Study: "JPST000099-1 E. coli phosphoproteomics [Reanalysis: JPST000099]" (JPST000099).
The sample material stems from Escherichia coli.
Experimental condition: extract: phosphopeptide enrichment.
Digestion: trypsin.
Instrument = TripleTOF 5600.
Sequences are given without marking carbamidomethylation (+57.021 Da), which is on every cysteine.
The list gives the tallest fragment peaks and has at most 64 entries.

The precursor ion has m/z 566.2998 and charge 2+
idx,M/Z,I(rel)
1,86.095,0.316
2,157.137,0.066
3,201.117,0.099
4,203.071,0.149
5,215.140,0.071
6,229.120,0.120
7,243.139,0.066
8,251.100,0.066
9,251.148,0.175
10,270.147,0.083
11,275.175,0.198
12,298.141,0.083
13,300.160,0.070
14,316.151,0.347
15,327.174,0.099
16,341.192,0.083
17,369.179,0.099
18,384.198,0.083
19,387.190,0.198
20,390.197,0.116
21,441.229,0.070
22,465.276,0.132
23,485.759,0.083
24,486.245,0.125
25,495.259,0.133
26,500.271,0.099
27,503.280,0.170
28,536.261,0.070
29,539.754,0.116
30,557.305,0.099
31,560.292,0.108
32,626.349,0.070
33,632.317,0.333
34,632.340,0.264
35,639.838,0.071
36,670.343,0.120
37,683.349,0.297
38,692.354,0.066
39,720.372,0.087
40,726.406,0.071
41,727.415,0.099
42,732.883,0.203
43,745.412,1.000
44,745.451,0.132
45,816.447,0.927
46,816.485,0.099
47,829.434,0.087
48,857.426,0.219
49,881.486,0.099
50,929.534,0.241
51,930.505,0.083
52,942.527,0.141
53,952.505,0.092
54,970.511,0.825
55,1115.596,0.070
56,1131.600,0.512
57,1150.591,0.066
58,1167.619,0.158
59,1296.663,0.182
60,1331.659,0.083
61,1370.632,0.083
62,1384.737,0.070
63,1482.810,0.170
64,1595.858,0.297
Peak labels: y3 at 275.175, y4 at 390.197, y5 at 503.280, y6 at 632.317, y7 at 745.412, y8 at 816.447, y9 at 929.534, y9^2 at 465.276, b3 at 316.151, b4 at 387.190, b5 at 500.271, b8 at 857.426, y5-H2O^2 at 243.139, b3-H2O at 298.141, b4-H2O at 369.179, a8 at 829.434, precursor at 1131.600, DL internal at 229.120, immonium L/I at 86.095
Putative peptide: SDLALELDGAK
Confidence in the match: near certain, 99%
Modified residues: none
Precursor mass error: +2.8 ppm
Explained intensity: 47%
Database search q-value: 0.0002
Protein's organism: Escherichia coli
Observed mass: 1130.585 Da
Residues whose order the peaks leave open: S1-D2, G9-K11